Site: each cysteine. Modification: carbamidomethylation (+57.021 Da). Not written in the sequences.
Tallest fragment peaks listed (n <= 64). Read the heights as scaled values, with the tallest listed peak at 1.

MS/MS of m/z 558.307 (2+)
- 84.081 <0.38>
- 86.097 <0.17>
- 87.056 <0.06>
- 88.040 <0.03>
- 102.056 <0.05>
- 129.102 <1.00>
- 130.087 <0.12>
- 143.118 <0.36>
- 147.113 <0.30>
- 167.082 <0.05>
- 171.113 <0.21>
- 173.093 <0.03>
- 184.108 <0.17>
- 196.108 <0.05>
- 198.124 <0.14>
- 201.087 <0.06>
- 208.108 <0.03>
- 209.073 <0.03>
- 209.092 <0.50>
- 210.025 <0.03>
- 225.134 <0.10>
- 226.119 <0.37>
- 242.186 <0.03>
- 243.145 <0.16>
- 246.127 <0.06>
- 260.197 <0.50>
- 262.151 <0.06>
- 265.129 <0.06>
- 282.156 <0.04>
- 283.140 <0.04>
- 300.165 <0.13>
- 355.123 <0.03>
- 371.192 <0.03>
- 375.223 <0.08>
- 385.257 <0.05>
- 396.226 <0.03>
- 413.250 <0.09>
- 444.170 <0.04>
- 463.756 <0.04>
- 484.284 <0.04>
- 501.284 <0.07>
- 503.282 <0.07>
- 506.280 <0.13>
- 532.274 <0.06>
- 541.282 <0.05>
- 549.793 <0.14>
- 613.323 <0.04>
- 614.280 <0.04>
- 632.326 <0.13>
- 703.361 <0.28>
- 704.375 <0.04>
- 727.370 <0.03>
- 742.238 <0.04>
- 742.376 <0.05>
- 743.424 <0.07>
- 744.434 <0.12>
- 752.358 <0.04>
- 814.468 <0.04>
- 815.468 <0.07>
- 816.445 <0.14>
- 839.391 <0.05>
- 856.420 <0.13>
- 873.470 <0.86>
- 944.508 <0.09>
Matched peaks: immonium K-NH3 = 84.081 | immonium L/I = 86.097 | a1 = 87.056 | immonium D = 88.040 | immonium E = 102.056 | y1-H2O = 129.102 | y1-NH3 = 130.087 | int. GL-CO = 143.118 | y1 = 147.113 | int. GL = 171.113 | int. AE-CO = 173.093 | int. AE = 201.087 | b2-H2O = 225.134 | b2-NH3 = 226.119 | y2-H2O = 242.186 | b2 = 243.145 | y2 = 260.197 | b3-H2O = 282.156 | b3-NH3 = 283.140 | b3 = 300.165 | b7^2 = 371.192 | y3 = 375.223 | a4 = 385.257 | b4-NH3 = 396.226 | b4 = 413.250 | int. AEQD = 444.170 | b5 = 484.284 | y9^2 = 501.284 | y4 = 503.282 | p-NH3^2 = 549.793 | b6 = 613.323 | y5 = 632.326 | y6 = 703.361 | y7 = 816.445 | b8-NH3 = 839.391 | b8 = 856.420 | y8 = 873.470
Peptide call: NKGLAEQDLK (prob. 0.99)
Mods: none | Molecular formula: C47H82N14O17 | Calculated mass: 1114.5982 Da | Explained intensity: 75% | Backbone bonds with an ion: 9 of 9 | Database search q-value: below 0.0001

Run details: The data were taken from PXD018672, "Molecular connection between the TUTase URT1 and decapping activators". The biological material was derived from Arabidopsis thaliana. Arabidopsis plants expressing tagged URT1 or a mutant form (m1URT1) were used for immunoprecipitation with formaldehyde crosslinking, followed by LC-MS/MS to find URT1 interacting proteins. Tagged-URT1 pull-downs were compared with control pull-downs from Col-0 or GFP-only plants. The protein sample was treated with trypsin for digestion.